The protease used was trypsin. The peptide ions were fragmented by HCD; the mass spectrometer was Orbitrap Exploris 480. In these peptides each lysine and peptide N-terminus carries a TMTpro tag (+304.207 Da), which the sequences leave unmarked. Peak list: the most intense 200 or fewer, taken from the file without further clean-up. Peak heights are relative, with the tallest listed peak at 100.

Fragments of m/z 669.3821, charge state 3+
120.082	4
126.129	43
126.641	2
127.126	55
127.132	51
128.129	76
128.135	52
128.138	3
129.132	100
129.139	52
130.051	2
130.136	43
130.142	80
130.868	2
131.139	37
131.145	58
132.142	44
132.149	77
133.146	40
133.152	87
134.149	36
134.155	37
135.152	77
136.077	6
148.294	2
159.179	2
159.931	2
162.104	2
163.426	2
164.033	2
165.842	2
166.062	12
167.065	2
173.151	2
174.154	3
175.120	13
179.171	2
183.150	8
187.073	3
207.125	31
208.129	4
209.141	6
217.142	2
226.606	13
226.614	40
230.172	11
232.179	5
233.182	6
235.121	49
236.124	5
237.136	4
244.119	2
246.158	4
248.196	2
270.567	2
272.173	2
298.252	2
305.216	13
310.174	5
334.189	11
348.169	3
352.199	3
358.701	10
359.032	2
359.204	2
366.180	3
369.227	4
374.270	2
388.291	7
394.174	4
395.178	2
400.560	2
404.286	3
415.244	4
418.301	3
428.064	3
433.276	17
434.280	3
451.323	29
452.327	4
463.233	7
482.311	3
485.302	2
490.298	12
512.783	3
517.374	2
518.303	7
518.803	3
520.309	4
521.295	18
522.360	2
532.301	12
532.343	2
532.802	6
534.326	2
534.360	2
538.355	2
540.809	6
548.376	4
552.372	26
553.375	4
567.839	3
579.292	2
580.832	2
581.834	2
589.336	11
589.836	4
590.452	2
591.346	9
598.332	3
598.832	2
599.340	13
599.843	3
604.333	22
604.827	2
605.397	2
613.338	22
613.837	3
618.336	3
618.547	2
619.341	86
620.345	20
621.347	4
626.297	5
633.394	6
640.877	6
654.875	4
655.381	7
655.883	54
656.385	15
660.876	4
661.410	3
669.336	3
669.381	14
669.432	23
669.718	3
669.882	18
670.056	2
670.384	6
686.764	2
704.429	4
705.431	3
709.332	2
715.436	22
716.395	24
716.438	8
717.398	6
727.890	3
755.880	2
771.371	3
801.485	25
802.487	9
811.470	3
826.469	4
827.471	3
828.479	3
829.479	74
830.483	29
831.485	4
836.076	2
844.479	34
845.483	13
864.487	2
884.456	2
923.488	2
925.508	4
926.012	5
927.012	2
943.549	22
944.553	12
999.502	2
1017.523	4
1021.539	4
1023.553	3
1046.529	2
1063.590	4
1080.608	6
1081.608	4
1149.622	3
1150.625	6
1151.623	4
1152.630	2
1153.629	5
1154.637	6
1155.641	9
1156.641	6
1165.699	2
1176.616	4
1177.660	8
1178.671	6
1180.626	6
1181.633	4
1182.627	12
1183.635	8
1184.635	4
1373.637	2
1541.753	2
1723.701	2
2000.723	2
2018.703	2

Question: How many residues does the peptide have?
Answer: 12 residues long.

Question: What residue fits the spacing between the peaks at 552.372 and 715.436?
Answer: gap=163.064; residue=tyrosine (Y); residue mass=163.063

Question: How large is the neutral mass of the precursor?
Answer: It comes to 2005.124 Da, via (m/z − 1.00728) × 3.

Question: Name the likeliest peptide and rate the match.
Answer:
1. QGEPIPHVEYTK - 0.99

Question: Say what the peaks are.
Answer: 126.129 is tag reporter, 127.126 is tag reporter, 127.132 is tag reporter, 128.129 is tag reporter, 128.135 is tag reporter, 128.138 is tag reporter, 129.132 is tag reporter, 129.139 is tag reporter, 130.136 is tag reporter, 130.142 is tag reporter, 131.139 is tag reporter, 131.145 is tag reporter, 132.142 is tag reporter, 132.149 is tag reporter, 133.146 is tag reporter, 133.152 is tag reporter, 134.149 is tag reporter, 134.155 is tag reporter, 135.152 is tag reporter, 136.077 is imm. Y, 187.073 is internal-GE, 207.125 is internal-PH-CO, 208.129 is internal-PH-CO M+1, 209.141 is internal-HV-CO, 235.121 is internal-PH, 236.124 is internal-PH M+1, 237.136 is internal-HV, 305.216 is whole tag, 334.189 is internal-PHV, 348.169 is internal-HVE-H2O, 366.180 is internal-HVE, 433.276 is b1, 434.280 is b1 M+1, 451.323 is y1, 452.327 is y1 M+1, 463.233 is internal-PHVE, 490.298 is b2, 532.301 is b7++, 532.802 is b7++ M+1, 534.360 is y2-H2O, 540.809 is y6++, 552.372 is y2, 553.375 is y2 M+1, 589.336 is y7++, 589.836 is y7++ M+1, 591.346 is a3, 619.341 is b3, 620.345 is b3 M+1, 621.347 is b3 M+2, 626.297 is internal-PHVEY, 669.381 is p+++, 669.718 is p+++ M+1, 670.056 is p+++ M+2, 715.436 is y3, 716.395 is b4, 716.438 is y3 M+1, 717.398 is b4 M+1, 727.890 is b10++, 801.485 is a5, 802.487 is a5 M+1, 811.470 is b5-H2O, 826.469 is y4-H2O, 827.471 is y4-H2O M+1, 829.479 is b5, 830.483 is b5 M+1, 831.485 is b5 M+2, 844.479 is y4, 845.483 is y4 M+1, 943.549 is y5, 944.553 is y5 M+1, 1063.590 is b7, 1080.608 is y6, 1081.608 is y6 M+1, 1177.660 is y7, 1178.671 is y7 M+1

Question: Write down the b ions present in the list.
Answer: b1, b2, b3, b4, b5, b7 and b10.

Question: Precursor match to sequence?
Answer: The deviation from the calculated m/z of 669.3783 is +5.7 ppm.

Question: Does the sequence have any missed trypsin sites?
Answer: Count: 0.

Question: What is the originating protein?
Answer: Tyrosine 3-monooxygenase (Th, P24529), residues 216 to 227.